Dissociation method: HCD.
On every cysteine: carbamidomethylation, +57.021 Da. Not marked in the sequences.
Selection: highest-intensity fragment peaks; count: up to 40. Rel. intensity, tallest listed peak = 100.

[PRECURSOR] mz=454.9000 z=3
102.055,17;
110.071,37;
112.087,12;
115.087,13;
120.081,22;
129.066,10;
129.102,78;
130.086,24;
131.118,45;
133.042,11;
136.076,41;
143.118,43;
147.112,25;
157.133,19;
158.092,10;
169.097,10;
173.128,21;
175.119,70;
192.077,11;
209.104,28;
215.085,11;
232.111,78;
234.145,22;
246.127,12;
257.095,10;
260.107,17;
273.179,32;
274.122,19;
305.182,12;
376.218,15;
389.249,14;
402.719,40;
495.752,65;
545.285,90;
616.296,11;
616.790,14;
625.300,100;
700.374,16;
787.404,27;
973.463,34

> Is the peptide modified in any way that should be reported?
No, none.

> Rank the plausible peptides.
ICVGESGDRLTR [very strong, 99%]

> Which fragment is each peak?
625.300: y11++
545.285: y10++
232.111: internal CV-CO
175.119: y1
495.752: y9++
402.719: y7++
973.463: y9-NH3
273.179: y4++
787.404: y7-NH3
274.122: b2
102.055: E immonium
260.107: internal CV
700.374: y6-NH3
616.790: y11-NH3++
389.249: y3
112.087: R-NH3 immonium
246.127: a2
616.296: y11-H2O++
133.042: C(cam) immonium
158.092: y1-NH3

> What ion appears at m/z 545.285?
m/z 545.285 = y10++; the last 10 residues (VGESGDRLTR), charge 2+.